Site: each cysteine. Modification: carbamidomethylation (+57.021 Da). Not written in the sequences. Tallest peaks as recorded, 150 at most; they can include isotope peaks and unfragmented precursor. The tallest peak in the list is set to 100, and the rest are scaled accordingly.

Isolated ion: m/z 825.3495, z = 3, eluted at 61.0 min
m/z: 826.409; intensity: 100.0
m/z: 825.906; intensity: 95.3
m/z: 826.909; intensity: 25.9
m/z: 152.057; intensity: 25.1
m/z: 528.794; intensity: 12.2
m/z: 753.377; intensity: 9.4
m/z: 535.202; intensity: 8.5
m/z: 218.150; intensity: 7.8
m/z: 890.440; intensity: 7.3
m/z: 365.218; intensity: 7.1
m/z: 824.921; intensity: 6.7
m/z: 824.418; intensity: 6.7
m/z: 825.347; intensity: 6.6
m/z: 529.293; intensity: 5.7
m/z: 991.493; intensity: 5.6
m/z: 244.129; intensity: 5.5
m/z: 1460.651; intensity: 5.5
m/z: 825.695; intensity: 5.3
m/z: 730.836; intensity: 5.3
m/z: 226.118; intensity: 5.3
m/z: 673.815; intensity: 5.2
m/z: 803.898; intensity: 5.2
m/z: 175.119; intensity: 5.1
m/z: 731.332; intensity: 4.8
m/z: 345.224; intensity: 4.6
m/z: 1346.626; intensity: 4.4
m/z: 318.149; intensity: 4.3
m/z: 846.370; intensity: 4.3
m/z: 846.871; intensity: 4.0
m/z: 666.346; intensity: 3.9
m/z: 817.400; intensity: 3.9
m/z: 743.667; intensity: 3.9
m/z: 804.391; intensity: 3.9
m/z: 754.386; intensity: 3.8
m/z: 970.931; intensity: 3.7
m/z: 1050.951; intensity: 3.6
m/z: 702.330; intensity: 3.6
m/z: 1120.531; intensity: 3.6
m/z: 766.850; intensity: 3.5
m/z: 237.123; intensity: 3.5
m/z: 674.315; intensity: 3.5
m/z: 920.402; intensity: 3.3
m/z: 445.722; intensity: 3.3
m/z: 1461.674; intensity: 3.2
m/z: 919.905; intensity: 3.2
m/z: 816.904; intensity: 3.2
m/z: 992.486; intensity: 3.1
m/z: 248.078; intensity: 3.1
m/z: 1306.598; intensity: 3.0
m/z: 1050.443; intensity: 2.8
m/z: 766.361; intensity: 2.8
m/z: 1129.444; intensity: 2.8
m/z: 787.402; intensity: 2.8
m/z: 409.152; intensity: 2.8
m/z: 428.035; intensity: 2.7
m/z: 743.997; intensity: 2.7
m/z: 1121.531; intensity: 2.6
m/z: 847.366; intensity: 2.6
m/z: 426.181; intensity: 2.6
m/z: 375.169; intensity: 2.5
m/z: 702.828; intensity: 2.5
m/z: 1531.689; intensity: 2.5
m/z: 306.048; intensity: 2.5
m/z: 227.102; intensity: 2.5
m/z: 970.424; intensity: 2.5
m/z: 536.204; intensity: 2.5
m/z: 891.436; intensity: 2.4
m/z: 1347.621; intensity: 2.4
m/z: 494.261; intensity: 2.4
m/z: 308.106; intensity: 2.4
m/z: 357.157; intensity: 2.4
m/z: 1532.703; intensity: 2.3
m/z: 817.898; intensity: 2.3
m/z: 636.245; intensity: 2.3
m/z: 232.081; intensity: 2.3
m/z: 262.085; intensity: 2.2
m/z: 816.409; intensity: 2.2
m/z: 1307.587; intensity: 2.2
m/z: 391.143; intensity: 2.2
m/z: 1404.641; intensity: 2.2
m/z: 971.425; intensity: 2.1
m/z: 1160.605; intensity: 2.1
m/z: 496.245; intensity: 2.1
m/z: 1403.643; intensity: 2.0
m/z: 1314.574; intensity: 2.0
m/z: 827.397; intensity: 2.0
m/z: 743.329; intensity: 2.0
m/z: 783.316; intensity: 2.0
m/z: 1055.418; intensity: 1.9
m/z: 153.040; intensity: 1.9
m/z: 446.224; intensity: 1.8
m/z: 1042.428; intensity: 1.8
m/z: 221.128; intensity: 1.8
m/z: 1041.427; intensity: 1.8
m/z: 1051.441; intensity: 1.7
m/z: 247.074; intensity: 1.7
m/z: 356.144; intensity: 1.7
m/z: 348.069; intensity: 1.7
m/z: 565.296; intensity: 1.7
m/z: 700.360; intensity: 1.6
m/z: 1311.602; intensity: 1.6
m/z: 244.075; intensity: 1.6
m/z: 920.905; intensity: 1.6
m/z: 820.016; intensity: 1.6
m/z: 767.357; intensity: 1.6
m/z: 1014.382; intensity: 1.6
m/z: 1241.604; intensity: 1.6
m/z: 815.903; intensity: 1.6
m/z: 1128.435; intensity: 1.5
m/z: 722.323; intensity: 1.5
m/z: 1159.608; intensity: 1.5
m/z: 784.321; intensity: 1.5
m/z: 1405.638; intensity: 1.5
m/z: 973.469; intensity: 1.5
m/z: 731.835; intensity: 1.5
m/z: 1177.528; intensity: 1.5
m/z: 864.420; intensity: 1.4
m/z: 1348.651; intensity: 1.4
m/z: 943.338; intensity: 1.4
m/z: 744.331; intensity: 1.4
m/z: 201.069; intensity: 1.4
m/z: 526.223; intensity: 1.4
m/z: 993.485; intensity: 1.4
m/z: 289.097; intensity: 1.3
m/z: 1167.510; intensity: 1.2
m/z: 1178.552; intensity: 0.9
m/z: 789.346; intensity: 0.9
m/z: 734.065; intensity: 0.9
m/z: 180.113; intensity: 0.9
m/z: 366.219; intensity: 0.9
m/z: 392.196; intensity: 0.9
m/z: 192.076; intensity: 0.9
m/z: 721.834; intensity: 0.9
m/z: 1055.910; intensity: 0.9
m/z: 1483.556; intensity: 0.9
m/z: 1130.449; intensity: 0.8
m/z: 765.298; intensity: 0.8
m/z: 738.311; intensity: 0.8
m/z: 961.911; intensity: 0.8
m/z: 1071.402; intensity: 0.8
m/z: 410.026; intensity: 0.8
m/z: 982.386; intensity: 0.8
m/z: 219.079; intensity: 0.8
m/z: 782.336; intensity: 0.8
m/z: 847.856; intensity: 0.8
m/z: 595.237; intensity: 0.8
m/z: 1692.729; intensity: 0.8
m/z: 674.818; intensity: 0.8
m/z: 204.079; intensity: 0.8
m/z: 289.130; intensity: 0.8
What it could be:
1. MDKCTFCAGGPEETHSTAEFAK (99%)
Modifications: only the fixed ones
Theoretical neutral mass: 2473.0348 Da
Explained intensity: 35%
Bond coverage: 18 of 21
Species: Ruegeria pomeroyi
Measured neutral mass: 2473.027 Da
Stretches of unproven order: M1-D2, P11-E12, A21-K22
Marked peaks: y2 218.150, y3 365.218, y4 494.261, y5 565.296, y6 666.346, y7 753.377, y8 890.440, y8^2+ 445.722, y9^2+ 496.245, y10 1120.531, y12 1346.626, y12^2+ 673.815, y13 1403.643, y13^2+ 702.330, y14 1460.651, y14^2+ 730.836, y15 1531.689, y15^2+ 766.361, y16^2+ 846.370, y17^2+ 919.905, y18^2+ 970.424, y19^2+ 1050.443, y20^3+ 743.329, b2 247.074, b3 375.169, b4 535.202, b5 636.245, b6 783.316, b7 943.338, b8 1014.382, b9 1071.402, b10 1128.435, b13 1483.556, b19^2+ 1055.418, y9-H2O 973.469, y14-H2O^2+ 721.834, y14-NH3^2+ 722.323, y18-NH3^2+ 961.911, b3-H2O 357.157, b6-H2O 765.298, b18-NH3^2+ 982.386, a2 219.079, parent^3+ 825.347, internal-PE 227.102, internal-CT-H2O 244.075, internal-DK 244.129, internal-CT 262.085, internal-CAG 289.097, internal-KC 289.130, internal-FC 308.106, internal-PEE 356.144, internal-CTF-H2O 391.143, internal-CTF 409.152, y3 M+1 366.219, y8^2+ M+1 446.224, b4 M+1 536.204, y12^2+ M+1 674.315, y12^2+ M+2 674.818, y13^2+ M+1 702.828, y14^2+ M+1 731.332, y14^2+ M+2 731.835, y20^3+ M+1 743.667, y20^3+ M+2 743.997, y20^3+ M+3 744.331, y7 M+1 754.386, b6 M+1 784.321, y16^2+ M+1 846.871, y16^2+ M+2 847.366, y8 M+1 891.436, y17^2+ M+1 920.402, y17^2+ M+2 920.905, y18^2+ M+1 970.931, y18^2+ M+2 971.425, y19^2+ M+1 1050.951, y10 M+1 1121.531, y12 M+1 1347.621, y13 M+1 1404.641, y13 M+2 1405.638, y15 M+1 1532.703

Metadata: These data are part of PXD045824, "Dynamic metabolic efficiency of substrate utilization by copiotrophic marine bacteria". The study's record names Alteromonas macleodii and Ruegeria pomeroyi DSS-3. Sample details: strain: DSS-3; material: cells; medium: glucose + acetate. Proteins were proteolysed with trypsin. Analysis was carried out on Orbitrap Fusion.